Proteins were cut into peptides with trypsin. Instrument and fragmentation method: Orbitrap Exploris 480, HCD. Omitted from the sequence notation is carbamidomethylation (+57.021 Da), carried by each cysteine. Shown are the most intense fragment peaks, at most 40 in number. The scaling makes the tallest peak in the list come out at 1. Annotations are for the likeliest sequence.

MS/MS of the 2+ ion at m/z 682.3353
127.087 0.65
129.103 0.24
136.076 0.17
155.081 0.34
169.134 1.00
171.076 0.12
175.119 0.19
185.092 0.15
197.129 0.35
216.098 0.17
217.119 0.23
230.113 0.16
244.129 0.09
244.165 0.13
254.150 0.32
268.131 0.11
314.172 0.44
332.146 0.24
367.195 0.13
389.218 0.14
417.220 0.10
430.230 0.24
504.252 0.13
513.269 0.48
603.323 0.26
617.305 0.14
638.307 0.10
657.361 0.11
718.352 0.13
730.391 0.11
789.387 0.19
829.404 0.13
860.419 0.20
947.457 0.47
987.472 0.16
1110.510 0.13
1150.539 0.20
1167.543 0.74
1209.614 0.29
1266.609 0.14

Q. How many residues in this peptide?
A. 13 residues in total.

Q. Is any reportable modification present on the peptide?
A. None to report.

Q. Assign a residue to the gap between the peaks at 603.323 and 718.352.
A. Between the peaks lies a gap of 115.029, matching aspartate (D), for which the residue mass is 115.027.

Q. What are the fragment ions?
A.
| m/z | ion |
|---|---|
| 136.076 | Imm-Y |
| 169.134 | a2 |
| 175.119 | y1 |
| 197.129 | b2 |
| 216.098 | internal SQ |
| 230.113 | internal SAA |
| 254.150 | b3 |
| 389.218 | a4 |
| 417.220 | b4 |
| 504.252 | b5 |
| 603.323 | y5 |
| 718.352 | y6 |
| 789.387 | y7 |
| 860.419 | b9 |
| 947.457 | b10 |
| 1110.510 | y10 |
| 1167.543 | y11 |
| 1266.609 | y12 |

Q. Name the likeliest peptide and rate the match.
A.
#1 PVGYSAADVSQNR	99%

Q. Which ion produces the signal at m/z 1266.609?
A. The peak at m/z 1266.609 is assigned to y12, which represents the last 12 residues (VGYSAADVSQNR), charge 1+.

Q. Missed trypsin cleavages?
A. None present.

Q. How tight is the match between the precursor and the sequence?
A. Theory gives m/z 682.3337; the error is then +2.4 ppm.

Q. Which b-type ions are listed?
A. b2, b3, b4, b5, b9 and b10.